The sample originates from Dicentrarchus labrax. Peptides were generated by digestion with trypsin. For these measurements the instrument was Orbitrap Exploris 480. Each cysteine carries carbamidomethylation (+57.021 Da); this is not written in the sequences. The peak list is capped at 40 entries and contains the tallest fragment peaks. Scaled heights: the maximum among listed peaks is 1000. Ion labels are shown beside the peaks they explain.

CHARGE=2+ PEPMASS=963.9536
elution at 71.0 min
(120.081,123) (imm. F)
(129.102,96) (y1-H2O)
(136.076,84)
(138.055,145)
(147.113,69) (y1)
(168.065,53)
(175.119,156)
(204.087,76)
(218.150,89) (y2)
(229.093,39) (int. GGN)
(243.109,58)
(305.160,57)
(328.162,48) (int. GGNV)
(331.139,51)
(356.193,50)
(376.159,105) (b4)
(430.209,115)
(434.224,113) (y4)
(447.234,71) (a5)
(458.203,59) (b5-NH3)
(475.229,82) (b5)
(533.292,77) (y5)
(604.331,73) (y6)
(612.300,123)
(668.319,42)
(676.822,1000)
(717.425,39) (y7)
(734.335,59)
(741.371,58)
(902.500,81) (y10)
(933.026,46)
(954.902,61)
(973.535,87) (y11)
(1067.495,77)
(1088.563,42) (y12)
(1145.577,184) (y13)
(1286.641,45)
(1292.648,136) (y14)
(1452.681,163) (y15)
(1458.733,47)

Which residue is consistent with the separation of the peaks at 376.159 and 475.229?
The gap is 99.070, which matches valine (V), residue mass 99.068.

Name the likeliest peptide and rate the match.
1. FGGNVCFGDAGGALAVTDAK [99%]

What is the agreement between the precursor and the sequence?
The error is -0.8 ppm relative to the theoretical m/z of 963.9544.

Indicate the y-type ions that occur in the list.
y1, y2, y4, y5, y6, y7, y10, y11, y12, y13, y14 and y15.